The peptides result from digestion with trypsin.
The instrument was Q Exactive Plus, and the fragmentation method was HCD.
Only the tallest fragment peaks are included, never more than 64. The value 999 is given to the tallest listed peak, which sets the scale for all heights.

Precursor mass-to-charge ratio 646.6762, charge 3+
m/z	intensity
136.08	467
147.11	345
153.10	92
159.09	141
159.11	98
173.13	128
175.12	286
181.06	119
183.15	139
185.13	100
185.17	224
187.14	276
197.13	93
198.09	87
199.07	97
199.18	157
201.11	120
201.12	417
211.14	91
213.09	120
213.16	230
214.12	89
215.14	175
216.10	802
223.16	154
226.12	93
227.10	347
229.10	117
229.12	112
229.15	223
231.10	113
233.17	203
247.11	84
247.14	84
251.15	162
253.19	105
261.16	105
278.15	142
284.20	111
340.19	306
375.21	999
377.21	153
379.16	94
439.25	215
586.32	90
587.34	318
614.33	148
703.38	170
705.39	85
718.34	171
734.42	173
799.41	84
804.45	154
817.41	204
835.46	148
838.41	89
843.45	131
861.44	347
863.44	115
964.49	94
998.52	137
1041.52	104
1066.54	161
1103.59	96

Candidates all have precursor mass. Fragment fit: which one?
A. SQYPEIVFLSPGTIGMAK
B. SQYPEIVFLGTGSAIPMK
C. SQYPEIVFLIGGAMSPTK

Final answer: B, SQYPEIVFLGTGSAIPMK. Compare the matched b and y ions: 7 for A, 10 for B and 7 for C.

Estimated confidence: confident, 99%
Annotated peaks: 147.11 is y1; 278.15 is y2; 375.21 is y3; 703.38 is y7; 861.44 is y9; 216.10 is b2; 379.16 is b3; 718.34 is b6; 817.41 is b7; 964.49 is b8; 843.45 is y9-H2O; 1103.59 is y11-H2O; 198.09 is b2-H2O; 199.07 is b2-NH3; 799.41 is b7-H2O; 340.19 is int PEI; 439.25 is int PEIV; 586.32 is int PEIVF; 136.08 is imm. Y